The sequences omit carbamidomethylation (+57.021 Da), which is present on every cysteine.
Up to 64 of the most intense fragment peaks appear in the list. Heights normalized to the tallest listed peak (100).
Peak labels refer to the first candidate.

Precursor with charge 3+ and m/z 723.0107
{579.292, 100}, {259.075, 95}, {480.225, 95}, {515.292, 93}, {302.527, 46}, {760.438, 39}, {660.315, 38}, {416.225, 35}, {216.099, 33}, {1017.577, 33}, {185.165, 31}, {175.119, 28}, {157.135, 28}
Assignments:
175.119,y1 +R
480.225,y4 +ASM[Oxidation]
579.292,y5 +V
660.315,b5
416.225,y4-CH4SO
515.292,y5-CH4SO
259.075,b2-H2O
216.099,int ASG
First choice: [Acetyl]-SM[Oxidation]LNRPASGTDTGEIVASM[Oxidation]R
ID confidence: toss-up
Measured neutral mass: 2166.010 Da

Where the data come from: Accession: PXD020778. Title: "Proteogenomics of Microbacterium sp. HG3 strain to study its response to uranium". Sample: Microbacterium sp. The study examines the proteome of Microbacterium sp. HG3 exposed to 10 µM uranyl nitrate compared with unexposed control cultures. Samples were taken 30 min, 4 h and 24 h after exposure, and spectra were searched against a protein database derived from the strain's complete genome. Sample details: strain: HG3. The proteins had been digested by trypsin. The instrument in this experiment was Q Exactive HF.